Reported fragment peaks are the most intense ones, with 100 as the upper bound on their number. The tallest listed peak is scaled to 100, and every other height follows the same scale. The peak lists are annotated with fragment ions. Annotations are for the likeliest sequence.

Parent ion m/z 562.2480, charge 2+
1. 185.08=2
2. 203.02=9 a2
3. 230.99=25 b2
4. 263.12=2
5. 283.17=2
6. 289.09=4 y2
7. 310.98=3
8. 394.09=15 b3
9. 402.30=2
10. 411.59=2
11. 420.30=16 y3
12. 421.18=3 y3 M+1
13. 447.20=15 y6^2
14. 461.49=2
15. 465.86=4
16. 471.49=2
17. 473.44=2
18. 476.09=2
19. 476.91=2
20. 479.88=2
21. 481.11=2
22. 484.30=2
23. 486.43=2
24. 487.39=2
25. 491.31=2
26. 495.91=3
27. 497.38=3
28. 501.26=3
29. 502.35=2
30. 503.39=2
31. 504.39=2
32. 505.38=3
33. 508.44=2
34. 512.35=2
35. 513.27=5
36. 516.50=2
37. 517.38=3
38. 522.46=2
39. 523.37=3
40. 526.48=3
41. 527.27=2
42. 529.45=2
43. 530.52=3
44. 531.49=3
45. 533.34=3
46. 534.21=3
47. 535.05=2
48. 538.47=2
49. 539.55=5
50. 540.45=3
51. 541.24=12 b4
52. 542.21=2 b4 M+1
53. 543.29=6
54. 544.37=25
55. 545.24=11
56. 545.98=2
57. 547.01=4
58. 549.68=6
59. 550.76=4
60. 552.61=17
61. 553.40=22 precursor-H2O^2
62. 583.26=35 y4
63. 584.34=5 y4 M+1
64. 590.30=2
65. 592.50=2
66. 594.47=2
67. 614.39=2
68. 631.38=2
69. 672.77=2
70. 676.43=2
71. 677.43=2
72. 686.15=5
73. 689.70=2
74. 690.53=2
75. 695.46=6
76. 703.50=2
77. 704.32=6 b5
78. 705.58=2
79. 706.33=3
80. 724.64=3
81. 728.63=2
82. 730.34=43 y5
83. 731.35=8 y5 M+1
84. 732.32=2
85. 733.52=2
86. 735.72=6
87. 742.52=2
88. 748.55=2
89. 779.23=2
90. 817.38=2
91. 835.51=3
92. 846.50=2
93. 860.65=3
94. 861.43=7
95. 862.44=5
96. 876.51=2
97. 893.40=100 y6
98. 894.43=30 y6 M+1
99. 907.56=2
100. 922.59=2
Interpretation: TEYFYMNR
How sure: almost certain
Theoretical neutral mass: 1122.4804 Da; Explained intensity: 57%; Bonds covered: 5 of 7; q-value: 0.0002; Order not fixed by the main ion series: T1-E2, N7-R8

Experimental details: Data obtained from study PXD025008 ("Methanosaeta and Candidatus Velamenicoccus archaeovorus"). The sample: run type: fraction series; organism: Methanosaeta and Candidatus Velamenicoccus archaeovorus (enrichment culture); material: cells; medium: methanogenic medium with limonene as carbon source; extract: 10 000 S pellet (10kS cells); fraction: gel slice 02. The peptides come from proteins digested with trypsin. Acquired on LTQ Orbitrap Velos with CID. Fragments were measured at unit resolution, so match them within 0.5 m/z.